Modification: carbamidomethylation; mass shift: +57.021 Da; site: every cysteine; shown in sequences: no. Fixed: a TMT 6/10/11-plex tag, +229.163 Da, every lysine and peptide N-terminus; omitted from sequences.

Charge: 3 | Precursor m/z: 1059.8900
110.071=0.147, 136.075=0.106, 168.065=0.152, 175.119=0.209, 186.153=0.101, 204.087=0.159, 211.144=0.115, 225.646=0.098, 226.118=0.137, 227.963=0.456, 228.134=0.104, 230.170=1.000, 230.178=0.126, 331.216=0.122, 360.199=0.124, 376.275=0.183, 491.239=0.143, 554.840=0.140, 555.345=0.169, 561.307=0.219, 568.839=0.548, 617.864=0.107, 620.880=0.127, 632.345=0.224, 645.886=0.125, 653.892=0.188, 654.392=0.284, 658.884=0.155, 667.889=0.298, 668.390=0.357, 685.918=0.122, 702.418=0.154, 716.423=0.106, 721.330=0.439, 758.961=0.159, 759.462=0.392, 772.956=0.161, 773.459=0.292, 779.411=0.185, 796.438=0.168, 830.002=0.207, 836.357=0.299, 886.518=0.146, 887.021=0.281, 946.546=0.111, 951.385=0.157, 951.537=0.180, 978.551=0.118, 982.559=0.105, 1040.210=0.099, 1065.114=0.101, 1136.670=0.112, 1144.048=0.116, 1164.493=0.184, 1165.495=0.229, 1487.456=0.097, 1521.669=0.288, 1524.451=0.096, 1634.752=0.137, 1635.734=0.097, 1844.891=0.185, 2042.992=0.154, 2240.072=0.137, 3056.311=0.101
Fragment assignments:
175.12: y1 +R
360.20: y3 +GQ
491.24: y4 +M
721.33: y6 +TE
836.36: y7 +D
951.39: y8 +D
1164.49: y10 +NV
331.22: b1 +T
561.31: b3 +TE
632.35: b4 +A
779.41: b5 +F
1136.67: b6 +K
568.84: b6²⁺
667.89: b8²⁺ +PT
772.96: b10²⁺ +PI
886.52: b12²⁺ +LN
658.88: b8-H2O²⁺
230.17: tag ion
668.39: b8²⁺ iso1
773.46: b10²⁺ iso1
887.02: b12²⁺ iso1
1165.50: y10 iso1
Peptide matches:
- TTEAFKPTPILNEINVDDTEMGQR (prob. 99%)
Formula: C132[13C]8H227N33[15N]2O46S
Theoretical neutral mass: 3176.6429 Da
Mass error: +1.6 ppm
Bonds covered: 15 of 23
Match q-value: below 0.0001
Protein's organism: Drosophila melanogaster
Stretches of unproven order: T2-E3, P7-T8, P9-I10, L11-N12, E13-I14, N15-V16, T19-E20, G22-Q23

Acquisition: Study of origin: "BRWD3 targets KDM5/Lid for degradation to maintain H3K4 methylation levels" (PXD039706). Source organism: Drosophila melanogaster. Sample details: material: embryos; time: 18-24 h after egg laying; extract: anti-HA immunoprecipitation; mixed conditions: BRWD3-HA IP and Oregon-R control IP, 3 replicates each. Digestion was done with trypsin. Fragmentation: HCD; instrument: Orbitrap Fusion.